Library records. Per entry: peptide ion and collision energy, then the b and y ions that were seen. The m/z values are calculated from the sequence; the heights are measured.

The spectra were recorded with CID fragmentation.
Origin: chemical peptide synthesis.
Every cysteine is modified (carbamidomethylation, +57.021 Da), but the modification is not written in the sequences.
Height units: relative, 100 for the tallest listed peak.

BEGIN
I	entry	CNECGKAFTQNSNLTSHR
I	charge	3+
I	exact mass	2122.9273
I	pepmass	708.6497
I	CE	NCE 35
质荷比          相对强度         归属
200.11       9            y3++
275.08       31           b2
307.17       4            y5++
312.18       33           y2
364.20       11           y6++
375.14       14           b6++
399.21       89           y3
404.12       28           b3
407.71       18           y7++
484.19       33           b8++
500.26       90           y4
534.72       13           b9++
564.15       18           b4
579.29       50           y10++
598.74       20           b10++
613.34       57           y5
621.18       10           b5
652.82       31           y11++
655.77       43           b11++
688.34       50           y12++
699.28       100          b12++
727.38       69           y6
749.27       12           b6
752.39       11           y13++
756.30       15           b13++
780.90       57           y14++
812.85       41           b14++
814.42       62           y7
820.31       17           b7
863.37       8            b15++
906.89       9            b16++
925.43       83           y16++
928.46       71           y8
967.38       34           b8
975.42       15           b17++
982.46       13           y17++
1056.52      10           y9
1068.42      14           b9
1157.57      8            y10
1196.48      11           b10
1304.63      4            y11
1310.53      3            b11
1375.67      1            y12
1397.56      2            b12
1511.60      1            b13
END

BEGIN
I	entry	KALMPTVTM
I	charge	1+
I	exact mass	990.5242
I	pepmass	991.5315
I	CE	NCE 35
质荷比          相对强度         归属
313.22       2            b3
350.17       2            y3
444.26       32           b4
451.22       2            y4
541.32       4            b5
548.27       56           y5
642.36       9            b6
679.32       20           y6
741.43       100          b7
792.40       4            y7
842.48       53           b8
863.44       3            y8
END

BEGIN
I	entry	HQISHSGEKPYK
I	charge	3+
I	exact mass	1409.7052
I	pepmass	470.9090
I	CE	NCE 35
质荷比          相对强度         归属
147.11       9            y1
190.11       1            b3++
204.12       1            y3++
233.62       3            b4++
266.12       34           b2
268.17       3            y4++
302.15       71           b5++
310.18       4            y2
345.67       44           b6++
361.20       9            y6++
374.18       7            b7++
379.21       15           b3
404.71       73           y7++
407.23       29           y3
438.70       18           b8++
466.24       4            b4
502.75       9            b9++
516.76       15           y9++
535.32       11           y4
551.28       5            b10++
573.30       64           y10++
603.30       23           b5
632.81       91           b11++
637.33       100          y11++
664.37       4            y5
690.33       2            b6
721.39       37           y6
747.35       1            b7
808.42       43           y7
876.40       6            b8
945.48       2            y8
1004.49      4            b9
1032.51      1            y9
END

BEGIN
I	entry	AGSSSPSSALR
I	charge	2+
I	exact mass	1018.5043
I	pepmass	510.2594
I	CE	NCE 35
质荷比          相对强度         归属
175.12       3            y1
216.10       4            b3
267.16       3            y5++
288.20       3            y2
303.13       3            b4
315.68       2            y6++
359.20       4            y7++
359.24       4            y3
390.16       22           b5
402.71       1            y8++
446.23       15           y9++
446.27       15           y4
474.74       3            y10++
487.21       1            b6
533.30       3            y5
574.25       1            b7
630.36       100          y6
661.28       1            b8
717.39       26           y7
732.32       1            b9
804.42       9            y8
845.40       4            b10
891.45       2            y9
948.47       1            y10
END

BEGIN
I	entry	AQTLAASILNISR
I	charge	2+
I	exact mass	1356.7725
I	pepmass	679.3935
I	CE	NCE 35
质荷比          相对强度         归属
200.10       4            b2
262.15       20           y2
301.15       8            b3
358.23       1            y6++
375.24       13           y3
401.74       1            y7++
414.23       6            b4
437.26       1            y8++
485.27       13           b5
489.28       99           y4
529.32       2            y10++
556.31       24           b6
579.85       8            y11++
602.36       100          y5
643.34       24           b7
643.88       24           y12++
715.45       34           y6
756.43       28           b8
802.48       79           y7
869.51       38           b9
873.52       78           y8
944.55       61           y9
983.55       9            b10
1057.64      21           y10
1096.64      26           b11
1158.68      36           y11
1183.67      16           b12
1286.74      1            y12
END

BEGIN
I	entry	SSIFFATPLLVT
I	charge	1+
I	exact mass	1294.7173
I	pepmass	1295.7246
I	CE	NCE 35
质荷比          相对强度         归属
435.22       1            b4
445.30       1            y4
542.35       19           y5
582.29       1            b5
643.40       8            y6
653.33       1            b6
714.44       2            y7
754.38       7            b7
851.43       1            b8
861.51       3            y8
964.51       8            b9
1008.58      4            y9
1077.60      43           b10
1121.66      1            y10
1176.67      100          b11
1208.69      1            y11
END

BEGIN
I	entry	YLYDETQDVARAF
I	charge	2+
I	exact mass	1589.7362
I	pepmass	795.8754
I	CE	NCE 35
质荷比          相对强度         归属
237.12       1            y2
277.15       7            b2
393.22       19           y3
440.22       4            b3
454.24       1            y8++
464.26       28           y4
555.24       6            b4
563.33       11           y5
576.27       1            y10++
657.80       22           y11++
677.82       100          b11++
678.36       100          y6
684.29       7            b5
713.34       58           b12++
714.34       37           y12++
785.34       2            b6
806.42       9            y7
907.46       16           y8
913.39       6            b7
1028.42      7            b8
1036.51      9            y9
1127.49      15           b9
1151.53      17           y10
1198.53      14           b10
1314.60      19           y11
1354.63      9            b11
1425.66      2            b12
1427.68      1            y12
END

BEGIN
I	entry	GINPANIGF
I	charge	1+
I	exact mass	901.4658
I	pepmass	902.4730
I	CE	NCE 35
质荷比          相对强度         归属
285.16       8            b3
382.21       1            b4
450.23       6            y4
453.25       10           b5
521.27       1            y5
567.29       18           b6
618.32       100          y6
680.37       74           b7
732.37       35           y7
737.39       77           b8
END

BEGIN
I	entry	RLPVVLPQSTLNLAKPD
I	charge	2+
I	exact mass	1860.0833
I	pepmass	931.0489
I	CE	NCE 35
质荷比          相对强度         归属
270.19       1            b2
359.19       6            y3
367.25       1            b3
430.23       4            y4
436.25       1            y8++
452.29       1            b8++
466.31       9            b4
543.31       3            y5
546.33       1            b10++
565.38       24           b5
592.32       1            y11++
602.87       2            b11++
648.86       1            y12++
657.36       4            y6
659.90       23           b12++
678.47       100          b6
698.40       2            y13++
716.44       71           b13++
747.93       1            y14++
751.96       70           b14++
770.44       3            y7
775.52       8            b7
796.46       1            y15++
816.00       18           b15++
864.53       20           b16++
871.49       2            y8
903.58       18           b8
958.52       1            y9
990.61       6            b9
1086.58      1            y10
1091.66      8            b10
1183.63      19           y11
1204.74      16           b11
1296.72      5            y12
1318.78      11           b12
1395.78      3            y13
1431.87      25           b13
1494.85      1            y14
1502.91      54           b14
1591.91      2            y15
1631.00      6            b15
1704.99      1            y16
END

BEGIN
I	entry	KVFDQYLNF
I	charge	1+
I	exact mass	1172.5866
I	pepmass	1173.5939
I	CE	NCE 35
质荷比          相对强度         归属
375.24       1            b3
393.21       3            y3
490.27       17           b4
556.28       3            y4
618.32       9            b5
684.34       13           y5
781.39       38           b6
799.36       1            y6
894.47       100          b7
946.43       5            y7
1008.51      79           b8
1045.50      1            y8
END

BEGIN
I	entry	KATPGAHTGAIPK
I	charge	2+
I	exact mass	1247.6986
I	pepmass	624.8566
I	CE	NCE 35
质荷比          相对强度         归属
200.14       3            b2
244.17       39           y2
301.19       9            b3
332.18       1            b7++
357.25       4            y3
362.21       1            y7++
398.24       1            b4
411.22       1            b9++
426.24       3            y9++
428.29       1            y4
446.74       10           b10++
455.26       1            b5
474.77       20           y10++
485.31       3            y5
503.28       14           b11++
525.29       25           y11++
551.80       25           b12++
560.81       18           y12++
586.36       6            y6
663.36       5            b7
723.41       7            y7
764.40       2            b8
794.45       2            y8
821.43       1            b9
851.47       4            y9
892.46       7            b10
948.53       62           y10
1005.55      100          b11
1049.57      7            y11
1102.60      2            b12
1120.61      7            y12
END

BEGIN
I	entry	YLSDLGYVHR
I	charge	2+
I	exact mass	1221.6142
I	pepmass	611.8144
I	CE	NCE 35
质荷比          相对强度         归属
175.12       2            y1
277.15       19           b2
312.18       16           y2
316.17       5            y5++
364.19       5            b3
372.71       12           y6++
411.25       22           y3
430.22       3            y7++
473.74       68           y8++
479.21       24           b4
524.76       2            b9++
530.28       22           y9++
574.31       25           y4
592.30       16           b5
631.33       84           y5
649.32       6            b6
744.42       46           y6
812.38       6            b7
859.44       18           y7
911.45       6            b8
946.47       100          y8
1048.51      20           b9
1059.56      1            y9
END